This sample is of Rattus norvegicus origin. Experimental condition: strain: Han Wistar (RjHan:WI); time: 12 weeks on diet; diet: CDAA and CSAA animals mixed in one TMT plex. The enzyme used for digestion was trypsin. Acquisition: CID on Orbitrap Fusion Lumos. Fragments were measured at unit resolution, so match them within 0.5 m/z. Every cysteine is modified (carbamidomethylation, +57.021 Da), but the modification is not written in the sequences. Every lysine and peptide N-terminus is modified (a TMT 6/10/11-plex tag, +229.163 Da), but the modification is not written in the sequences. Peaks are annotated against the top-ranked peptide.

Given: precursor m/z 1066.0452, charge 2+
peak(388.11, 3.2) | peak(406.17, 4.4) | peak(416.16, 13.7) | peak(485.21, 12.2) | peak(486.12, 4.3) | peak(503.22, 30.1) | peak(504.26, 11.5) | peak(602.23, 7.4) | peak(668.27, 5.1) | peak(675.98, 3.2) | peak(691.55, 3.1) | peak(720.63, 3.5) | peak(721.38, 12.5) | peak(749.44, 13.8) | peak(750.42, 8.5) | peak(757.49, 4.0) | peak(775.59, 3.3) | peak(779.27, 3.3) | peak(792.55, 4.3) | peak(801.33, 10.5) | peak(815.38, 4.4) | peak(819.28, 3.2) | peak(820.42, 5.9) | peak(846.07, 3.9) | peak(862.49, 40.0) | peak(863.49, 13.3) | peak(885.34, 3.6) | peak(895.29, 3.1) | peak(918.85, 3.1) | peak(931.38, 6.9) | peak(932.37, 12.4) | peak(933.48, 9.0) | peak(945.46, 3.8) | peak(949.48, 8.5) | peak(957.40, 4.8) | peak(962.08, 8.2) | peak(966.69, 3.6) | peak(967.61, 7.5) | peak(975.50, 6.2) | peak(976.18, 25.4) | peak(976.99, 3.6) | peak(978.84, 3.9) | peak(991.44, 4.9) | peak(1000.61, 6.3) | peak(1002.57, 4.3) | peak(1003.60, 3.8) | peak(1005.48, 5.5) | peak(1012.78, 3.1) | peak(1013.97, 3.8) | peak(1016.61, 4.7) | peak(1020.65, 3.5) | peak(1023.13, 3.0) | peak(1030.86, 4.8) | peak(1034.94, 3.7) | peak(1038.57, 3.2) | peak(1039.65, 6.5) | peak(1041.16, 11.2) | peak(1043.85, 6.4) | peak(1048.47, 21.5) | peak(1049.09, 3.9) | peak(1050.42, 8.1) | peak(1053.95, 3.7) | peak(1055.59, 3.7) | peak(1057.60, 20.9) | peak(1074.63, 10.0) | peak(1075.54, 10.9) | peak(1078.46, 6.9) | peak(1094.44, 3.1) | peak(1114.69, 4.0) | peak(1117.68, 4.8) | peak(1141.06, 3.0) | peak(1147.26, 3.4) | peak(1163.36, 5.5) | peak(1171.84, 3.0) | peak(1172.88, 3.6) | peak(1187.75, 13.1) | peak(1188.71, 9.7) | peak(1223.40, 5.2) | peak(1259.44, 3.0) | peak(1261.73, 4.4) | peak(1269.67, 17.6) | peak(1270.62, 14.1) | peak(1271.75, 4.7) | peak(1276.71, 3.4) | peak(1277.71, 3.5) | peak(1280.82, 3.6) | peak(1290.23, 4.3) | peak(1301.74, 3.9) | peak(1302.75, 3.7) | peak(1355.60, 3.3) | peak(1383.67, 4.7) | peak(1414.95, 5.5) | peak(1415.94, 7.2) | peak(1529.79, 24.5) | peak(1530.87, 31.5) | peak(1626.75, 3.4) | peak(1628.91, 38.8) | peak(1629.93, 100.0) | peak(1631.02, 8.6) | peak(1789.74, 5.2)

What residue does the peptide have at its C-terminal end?
Tyrosine (Y).

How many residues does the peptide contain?
Residues: 16.

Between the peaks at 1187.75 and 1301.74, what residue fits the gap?
A residue mass of 114.04, that of asparagine (N), matches the observed gap of 113.99.

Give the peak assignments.
388.11 -> y3-18 | 406.17 -> y3 | 485.21 -> y4-18 | 486.12 -> y4-18 iso1 | 503.22 -> y4 | 504.26 -> y4 iso1 | 602.23 -> y5 | 721.38 -> a4 | 749.44 -> b4 | 750.42 -> b4 iso1 | 862.49 -> b5 | 863.49 -> b5 iso1 | 1039.65 -> y9-18 | 1057.60 -> y9 or b7-17 | 1074.63 -> b7 | 1187.75 -> b8 | 1188.71 -> b8 iso1 | 1269.67 -> y11 | 1270.62 -> y11 iso1 | 1301.74 -> b9 | 1302.75 -> b9 iso1 | 1414.95 -> b10 | 1529.79 -> b11 | 1628.91 -> b12

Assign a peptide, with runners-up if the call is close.
IYNEIPDINLDVPHSY
Assignment confidence: 0.99
Not ruled out: none in contention

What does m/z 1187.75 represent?
Peak m/z 1187.75 -> b8: the first 8 residues (IYNEIPDI), charge 1+.